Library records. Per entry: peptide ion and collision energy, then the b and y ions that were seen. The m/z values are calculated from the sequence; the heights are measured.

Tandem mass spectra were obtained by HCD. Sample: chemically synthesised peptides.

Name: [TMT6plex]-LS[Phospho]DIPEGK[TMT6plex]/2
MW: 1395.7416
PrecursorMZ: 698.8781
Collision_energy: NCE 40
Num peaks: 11
330.200 1 y_4 2+
343.254 20 b_1
376.276 15 y_1
433.297 31 y_2
510.253 2 b_2
562.340 5 y_3
625.280 11 b_3
659.393 100 y_4
738.364 4 b_4
772.477 21 y_5
887.504 4 y_6

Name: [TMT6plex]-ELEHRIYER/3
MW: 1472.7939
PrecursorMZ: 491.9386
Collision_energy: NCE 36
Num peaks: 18
175.119 60 y_1
304.162 4 y_2
359.213 14 b_1
368.709 4 y_5 2+
369.703 5 b_4 2+
437.238 100 y_6 2+
447.753 12 b_5 2+
467.225 12 y_3
472.297 16 b_2
501.759 2 y_7 2+
504.295 4 b_6 2+
558.301 13 y_8 2+
580.309 31 y_4
585.827 6 b_7 2+
601.339 61 b_3
650.348 24 b_8 2+
738.398 5 b_4
1115.596 1 y_8

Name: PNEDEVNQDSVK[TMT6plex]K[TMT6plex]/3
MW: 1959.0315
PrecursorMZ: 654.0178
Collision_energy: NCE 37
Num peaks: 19
212.103 47 b_2
341.146 23 b_3
367.270 9 y_2 2+
376.276 33 y_1
416.805 6 y_3 2+
456.173 14 b_4
460.321 68 y_4 2+
517.834 25 y_5 2+
581.863 32 y_6 2+
585.215 10 b_5
638.885 100 y_7 2+
688.419 51 y_8 2+
733.534 6 y_2
752.940 31 y_9 2+
810.454 44 y_10 2+
874.975 33 y_11 2+
919.634 8 y_4
931.997 39 y_12 2+
1034.661 7 y_5

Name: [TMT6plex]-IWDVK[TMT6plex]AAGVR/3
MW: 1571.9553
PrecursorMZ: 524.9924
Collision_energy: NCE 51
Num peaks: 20
175.119 100 y_1
274.187 8 y_2
331.209 11 y_3
343.254 52 b_1
402.246 17 y_4
415.774 2 y_6 2+
465.308 12 y_7 2+
473.283 20 y_5
522.822 2 y_8 2+
529.334 13 b_2
550.847 20 b_5 2+
586.366 7 b_6 2+
615.861 3 y_9 2+
621.884 3 b_7 2+
644.361 92 b_3
743.429 13 b_4
830.541 4 y_6
929.609 3 y_7
1044.636 4 y_8
1230.716 2 y_9

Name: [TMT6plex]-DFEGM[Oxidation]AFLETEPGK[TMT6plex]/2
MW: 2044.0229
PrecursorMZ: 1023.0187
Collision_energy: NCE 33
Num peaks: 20
345.197 19 b_1
376.276 13 y_1
433.297 4 y_2
492.266 9 b_2
530.350 100 y_3
621.308 22 b_3
659.393 11 y_4
678.330 8 b_4
760.440 16 y_5
825.365 5 b_5
889.483 13 y_6
896.402 5 b_6
1002.567 10 y_7
1043.471 5 b_7
1149.635 6 y_8
1156.555 3 b_8
1220.672 4 y_9
1285.597 2 b_9
1424.729 1 y_11
1515.688 3 b_11

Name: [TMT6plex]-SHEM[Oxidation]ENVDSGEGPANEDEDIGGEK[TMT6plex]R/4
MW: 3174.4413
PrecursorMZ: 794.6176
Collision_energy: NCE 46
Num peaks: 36
175.119 23 y_1
227.634 25 b_2 2+
266.692 14 y_2 2+
292.156 83 b_3 2+
317.202 32 b_1
331.213 1 y_3 2+
359.724 2 y_4 2+
365.673 60 b_4 2+
388.235 8 y_5 2+
430.195 35 b_5 2+
444.777 51 y_6 2+
454.261 100 b_2
487.216 33 b_6 2+
502.290 7 y_7 2+
532.377 17 y_2
536.750 4 b_7 2+
566.812 22 y_8 2+
583.304 69 b_3
594.264 2 b_8 2+
624.325 10 y_9 2+
661.419 1 y_3
688.846 5 y_10 2+
718.441 4 y_4
745.868 8 y_11 2+
775.462 15 y_5
781.386 9 y_12 2+
829.913 7 y_13 2+
858.424 6 y_14 2+
859.382 4 b_5
888.546 23 y_6
973.425 5 b_6
1003.573 6 y_7
1132.616 7 y_8
1247.643 5 y_9
1376.686 3 y_10
1490.728 3 y_11

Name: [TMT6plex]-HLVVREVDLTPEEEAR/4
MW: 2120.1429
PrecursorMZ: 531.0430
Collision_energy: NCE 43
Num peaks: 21
175.119 10 y_1
184.118 1 b_1 2+
246.156 18 y_2
290.194 1 b_3 2+
321.869 1 b_6 3+
365.672 10 y_6 2+
367.229 12 b_1
375.199 7 y_3
393.235 4 b_8 3+
417.779 4 b_5 2+
480.313 6 b_2
482.301 5 b_6 2+
504.241 14 y_4
531.835 4 b_7 2+
579.382 4 b_3
589.348 100 b_8 2+
633.284 15 y_5
645.890 6 b_9 2+
678.450 2 b_4
696.414 1 b_10 2+
730.337 18 y_6

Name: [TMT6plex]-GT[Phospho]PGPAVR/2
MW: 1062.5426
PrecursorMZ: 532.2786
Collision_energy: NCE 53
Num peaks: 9
175.119 100 y_1
274.187 8 y_2
287.192 35 b_1
389.186 3 y_7 2+
442.277 14 y_4
468.206 6 b_2
499.299 9 y_5
596.352 35 y_6
622.280 7 b_4

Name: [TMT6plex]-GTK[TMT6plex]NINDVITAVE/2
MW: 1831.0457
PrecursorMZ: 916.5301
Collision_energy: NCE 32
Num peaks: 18
148.060 3 y_1
247.129 10 y_2
318.166 1 y_3
419.214 2 y_4
543.837 5 b_6 2+
601.351 100 b_7 2+
650.885 84 b_8 2+
707.427 79 b_9 2+
745.497 2 b_3
757.951 62 b_10 2+
793.469 55 b_11 2+
843.004 21 b_12 2+
859.540 2 b_4
972.624 2 b_5
1086.667 2 b_6
1201.694 4 b_7
1300.763 4 b_8
1413.847 2 b_9

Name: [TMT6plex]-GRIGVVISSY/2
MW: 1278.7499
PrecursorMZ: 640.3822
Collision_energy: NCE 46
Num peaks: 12
182.081 100 y_1
269.113 38 y_2
287.192 5 b_1
356.737 50 b_5 2+
406.271 48 b_6 2+
443.293 17 b_2
462.813 12 b_7 2+
506.329 5 b_8 2+
613.398 36 b_4
712.467 86 b_5
811.535 45 b_6
924.619 5 b_7

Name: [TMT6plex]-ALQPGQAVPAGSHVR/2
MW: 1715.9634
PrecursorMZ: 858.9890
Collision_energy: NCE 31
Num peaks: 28
175.119 15 y_1
274.187 2 y_2
301.207 27 b_1
411.246 2 y_3
414.291 44 b_2
498.278 2 y_4
542.350 100 b_3
555.300 2 y_5
588.318 4 y_12 2+
626.337 1 y_6
639.403 1 b_4
696.424 3 b_5
708.889 1 y_14 2+
722.399 5 b_13 2+
723.390 36 y_7
771.933 3 b_14 2+
822.458 6 y_8
824.483 7 b_6
893.495 8 y_9
895.520 11 b_7
994.588 18 b_8
1021.554 3 y_10
1078.575 5 y_11
1162.678 1 b_10
1175.628 68 y_12
1303.687 10 y_13
1306.732 1 b_12
1416.771 6 y_14

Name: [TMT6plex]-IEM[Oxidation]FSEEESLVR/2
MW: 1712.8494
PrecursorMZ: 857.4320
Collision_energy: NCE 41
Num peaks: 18
175.119 100 y_1
274.187 12 y_2
343.254 72 b_1
387.271 13 y_3
472.297 69 b_2
474.303 55 y_4
603.346 32 y_5
619.332 9 b_3
732.389 25 y_6
766.401 7 b_4
853.433 4 b_5
861.431 14 y_7
948.463 16 y_8
982.475 5 b_6
1095.532 22 y_9
1111.518 3 b_7
1240.561 1 b_8
1327.593 1 b_9

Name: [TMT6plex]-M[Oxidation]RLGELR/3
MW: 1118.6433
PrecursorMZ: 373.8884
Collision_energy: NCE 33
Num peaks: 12
175.119 39 y_1
237.637 2 y_4 2+
267.157 4 b_2 2+
288.203 100 y_2
294.179 3 y_5 2+
372.230 35 y_6 2+
377.206 3 b_1
416.731 13 b_5 2+
417.246 18 y_3
473.273 2 b_6 2+
474.267 63 y_4
587.351 19 y_5

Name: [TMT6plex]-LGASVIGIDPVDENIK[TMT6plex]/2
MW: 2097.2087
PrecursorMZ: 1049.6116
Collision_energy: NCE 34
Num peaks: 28
343.254 25 b_1
376.276 50 y_1
400.276 14 b_2
471.313 24 b_3
489.360 15 y_2
558.345 37 b_4
603.403 19 y_3
657.413 55 b_5
732.445 39 y_4
770.497 45 b_6
827.519 27 b_7
847.472 11 y_5
940.603 21 b_8
946.541 2 y_6
1043.593 100 y_7
1055.630 82 b_9
1158.620 19 y_8
1251.751 4 b_11
1271.704 4 y_9
1328.726 23 y_10
1366.778 9 b_12
1441.810 11 y_11
1495.821 2 b_13
1540.878 2 y_12
1609.864 2 b_14
1627.910 3 y_13
1722.948 2 b_15
1755.969 2 y_15